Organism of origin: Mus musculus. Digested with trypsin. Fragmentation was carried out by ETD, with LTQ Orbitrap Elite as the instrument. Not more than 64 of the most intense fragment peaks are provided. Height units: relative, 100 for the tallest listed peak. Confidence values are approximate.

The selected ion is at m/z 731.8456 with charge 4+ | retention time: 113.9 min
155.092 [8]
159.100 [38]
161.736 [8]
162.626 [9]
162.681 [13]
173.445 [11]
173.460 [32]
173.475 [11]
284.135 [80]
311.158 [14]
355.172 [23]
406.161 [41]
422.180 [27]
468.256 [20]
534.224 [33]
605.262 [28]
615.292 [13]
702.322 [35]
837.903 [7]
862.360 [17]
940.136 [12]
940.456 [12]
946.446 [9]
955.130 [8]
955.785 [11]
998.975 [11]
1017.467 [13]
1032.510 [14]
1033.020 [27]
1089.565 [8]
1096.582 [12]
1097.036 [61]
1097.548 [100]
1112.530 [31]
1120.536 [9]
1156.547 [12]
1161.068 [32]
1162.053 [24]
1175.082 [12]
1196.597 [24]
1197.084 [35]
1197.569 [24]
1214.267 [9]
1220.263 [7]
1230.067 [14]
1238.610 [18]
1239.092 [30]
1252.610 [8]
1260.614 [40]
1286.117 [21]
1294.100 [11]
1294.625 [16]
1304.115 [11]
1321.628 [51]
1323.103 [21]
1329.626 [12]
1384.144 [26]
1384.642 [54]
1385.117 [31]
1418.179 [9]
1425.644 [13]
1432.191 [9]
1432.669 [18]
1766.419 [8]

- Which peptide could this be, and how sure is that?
  HEALM[Oxidation]SDLSAYGSSIQALREQAQSC[Carbamidomethyl]R
Estimated confidence: very strong, 99%

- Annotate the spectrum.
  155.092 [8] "c1"
159.100 [38] "z1"
161.736 [8] "?"
162.626 [9] "?"
162.681 [13] "?"
173.445 [11] "?"
173.460 [32] "?"
173.475 [11] "?"
284.135 [80] "c2"
311.158 [14] "?"
355.172 [23] "c3"
406.161 [41] "z3"
422.180 [27] "y3"
468.256 [20] "c4"
534.224 [33] "z4"
605.262 [28] "z5"
615.292 [13] "c5"
702.322 [35] "c6"
837.903 [7] "z15^2+"
862.360 [17] "z7"
940.136 [12] "?"
940.456 [12] "?"
946.446 [9] "?"
955.130 [8] "?"
955.785 [11] "?"
998.975 [11] "?"
1017.467 [13] "c9"
1032.510 [14] "c19^2+"
1033.020 [27] "c19^2+ iso1"
1089.565 [8] "?"
1096.582 [12] "?"
1097.036 [61] "c20^2+"
1097.548 [100] "?"
1112.530 [31] "z20^2+"
1120.536 [9] "?"
1156.547 [12] "?"
1161.068 [32] "c21^2+"
1162.053 [24] "?"
1175.082 [12] "?"
1196.597 [24] "c22^2+"
1197.084 [35] "?"
1197.569 [24] "?"
1214.267 [9] "?"
1220.263 [7] "?"
1230.067 [14] "?"
1238.610 [18] "?"
1239.092 [30] "?"
1252.610 [8] "?"
1260.614 [40] "c23^2+"
1286.117 [21] "z23^2+"
1294.100 [11] "?"
1294.625 [16] "?"
1304.115 [11] "c24^2+"
1321.628 [51] "z24^2+"
1323.103 [21] "?"
1329.626 [12] "?"
1384.144 [26] "c25^2+"
1384.642 [54] "c25^2+ iso1"
1385.117 [31] "?"
1418.179 [9] "?"
1425.644 [13] "?"
1432.191 [9] "?"
1432.669 [18] "?"
1766.419 [8] "?"